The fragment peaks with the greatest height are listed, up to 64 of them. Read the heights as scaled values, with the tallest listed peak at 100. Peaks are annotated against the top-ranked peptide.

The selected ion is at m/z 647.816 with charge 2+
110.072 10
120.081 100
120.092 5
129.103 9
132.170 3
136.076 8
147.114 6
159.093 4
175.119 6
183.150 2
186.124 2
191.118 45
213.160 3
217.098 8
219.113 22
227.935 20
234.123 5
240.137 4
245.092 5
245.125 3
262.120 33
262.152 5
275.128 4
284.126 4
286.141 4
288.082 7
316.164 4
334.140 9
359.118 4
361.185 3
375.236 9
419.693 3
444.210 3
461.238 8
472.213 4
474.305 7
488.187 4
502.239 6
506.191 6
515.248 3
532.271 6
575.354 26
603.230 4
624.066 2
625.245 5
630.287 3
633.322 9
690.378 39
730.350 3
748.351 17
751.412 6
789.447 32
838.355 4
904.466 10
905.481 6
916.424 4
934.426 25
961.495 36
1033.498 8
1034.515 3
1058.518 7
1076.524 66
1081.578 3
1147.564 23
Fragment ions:
175.119,y1 +R
262.152,y2 +S
375.236,y3 +L
474.305,y4 +V
575.354,y5 +T
690.378,y6 +D
789.447,y7 +V
904.466,y8 +D
961.495,y9 +G
1076.524,y10 +D
1147.564,y11 +A
219.113,b2 +FA
334.140,b3 +D
506.191,b5 +GD
1033.498,b10
245.125,y2-17
1058.518,y10-18
488.187,b5-18
191.118,a2
213.160,int. VL
288.082,int. DGD
359.118,int. ADGD
120.081,imm F
Interpretation: FADGDVDTVLSR 99%
Formula: C55H87N15O21
Intensity explained: 64%
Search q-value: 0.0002
Neutral mass: 1293.617 Da
Order not shown by the fragments: none

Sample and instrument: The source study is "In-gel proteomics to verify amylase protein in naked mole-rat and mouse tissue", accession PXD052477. Organisms in this study: Mus musculus and Heterocephalus glaber. Recorded for this sample: extract: in-gel tryptic digest. Peptides were generated by digestion with trypsin. Recorded with HCD fragmentation (instrument: Orbitrap Exploris 480).